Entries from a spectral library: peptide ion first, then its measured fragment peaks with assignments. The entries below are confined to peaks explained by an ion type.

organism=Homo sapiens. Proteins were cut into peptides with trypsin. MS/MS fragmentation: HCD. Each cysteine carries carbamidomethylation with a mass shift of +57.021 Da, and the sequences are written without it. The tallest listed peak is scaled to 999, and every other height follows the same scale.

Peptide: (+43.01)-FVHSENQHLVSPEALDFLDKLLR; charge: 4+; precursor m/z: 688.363
120.081 / 630 (immonium F)
163.087 / 395 (a1)
175.119 / 361 (y1)
185.092 / 159 (internal SP)
191.082 / 527 (b1)
227.103 / 328 (internal PE)
288.203 / 177 (y2)
298.140 / 460 (internal PEA)
314.135 / 271 (internal SPE)
385.172 / 188 (internal SPEA)
401.287 / 286 (y3)
427.209 / 244 (b3)
452.784 / 289 (y7^2)
511.725 / 418 (b8^2)
526.251 / 290 (internal PEALD)
529.382 / 821 (y4)
568.270 / 260 (b9^2)
602.359 / 189 (y10^2)
617.801 / 169 (b10^2)
644.409 / 999 (y5)
652.313 / 214 (b11-H2O^2)
661.318 / 200 (b11^2)
715.405 / 510 (y12^2)
757.492 / 663 (y6)
758.922 / 391 (y13^2)
774.363 / 316 (b13^2)
809.885 / 162 (b14^2)
885.384 / 466 (b7)
904.561 / 686 (y7)
1019.588 / 952 (y8)
1132.672 / 371 (y9)
1203.706 / 325 (y10)
1429.809 / 189 (y12)
1516.834 / 162 (y13)
Confidence in the match: 0.99